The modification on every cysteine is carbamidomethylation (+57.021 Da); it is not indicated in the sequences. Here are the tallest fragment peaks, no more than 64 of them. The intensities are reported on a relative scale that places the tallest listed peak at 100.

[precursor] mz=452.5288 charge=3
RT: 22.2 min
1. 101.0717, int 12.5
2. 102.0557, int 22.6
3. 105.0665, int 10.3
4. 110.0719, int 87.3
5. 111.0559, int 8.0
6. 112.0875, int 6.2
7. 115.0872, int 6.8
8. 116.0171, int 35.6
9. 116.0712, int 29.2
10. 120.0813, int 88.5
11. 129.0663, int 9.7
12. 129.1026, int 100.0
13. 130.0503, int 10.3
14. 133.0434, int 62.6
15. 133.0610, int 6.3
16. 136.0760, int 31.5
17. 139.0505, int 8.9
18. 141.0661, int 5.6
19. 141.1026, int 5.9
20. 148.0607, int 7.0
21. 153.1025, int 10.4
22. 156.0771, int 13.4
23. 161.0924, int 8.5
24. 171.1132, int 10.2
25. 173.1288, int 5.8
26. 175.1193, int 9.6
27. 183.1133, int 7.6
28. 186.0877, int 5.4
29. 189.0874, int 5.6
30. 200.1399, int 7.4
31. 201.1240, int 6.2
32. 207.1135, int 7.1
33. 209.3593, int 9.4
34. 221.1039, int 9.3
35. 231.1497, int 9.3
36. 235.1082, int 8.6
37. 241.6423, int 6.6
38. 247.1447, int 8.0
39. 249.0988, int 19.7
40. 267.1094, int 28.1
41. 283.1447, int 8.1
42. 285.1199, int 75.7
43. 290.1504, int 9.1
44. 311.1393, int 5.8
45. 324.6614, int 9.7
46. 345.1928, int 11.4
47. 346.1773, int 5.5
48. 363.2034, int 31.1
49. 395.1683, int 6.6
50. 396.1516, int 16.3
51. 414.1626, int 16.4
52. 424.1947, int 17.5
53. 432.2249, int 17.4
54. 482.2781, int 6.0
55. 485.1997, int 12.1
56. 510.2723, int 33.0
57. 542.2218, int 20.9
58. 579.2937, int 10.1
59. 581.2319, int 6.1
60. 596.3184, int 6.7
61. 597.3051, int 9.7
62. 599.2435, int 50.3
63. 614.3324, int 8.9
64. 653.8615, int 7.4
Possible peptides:
#1 KAYFSCGGAEHE (confidence 99%)
Modified residues: only the fixed ones | Error: +2.5 ppm | Protein match: Uncharacterized protein (BOX15_Mlig020479g1, A0A267ETW0) | Protein positions: 138-149 | Observed mass: 1354.565 Da | Residues whose order the peaks leave open: K1-A2
Fragment matches: 148.0607 y1, 285.1199 y2, 414.1626 y3, 485.1997 y4, 542.2218 y5, 599.2435 y6, 200.1399 b2, 363.2034 b3, 510.2723 b4, 597.3051 b5, 130.0503 y1-H2O, 267.1094 y2-H2O, 396.1516 y3-H2O, 581.2319 y6-H2O, 183.1133 b2-NH3, 345.1928 b3-H2O, 346.1773 b3-NH3, 579.2937 b5-H2O, 290.1504 b5-H2O²⁺, 482.2781 a4, 101.0717 internal GA-CO, 129.0663 internal GA, 186.0877 internal GGA, 207.1135 internal AY-CO, 235.1082 internal AY, 283.1447 internal YF-CO, 311.1393 internal YF, 395.1683 internal GAEH, 102.0557 immonium E, 110.0719 immonium H, 120.0813 immonium F, 133.0434 immonium C(cam), 136.0760 immonium Y

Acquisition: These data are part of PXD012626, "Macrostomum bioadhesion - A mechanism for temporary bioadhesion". Sample origin: Macrostomum lignano. Conditions of this sample: strain: DV1; material: tail tissue; extract: deglycosylated. The digestion used Lys-N. Instrument: Q Exactive; fragmentation: HCD.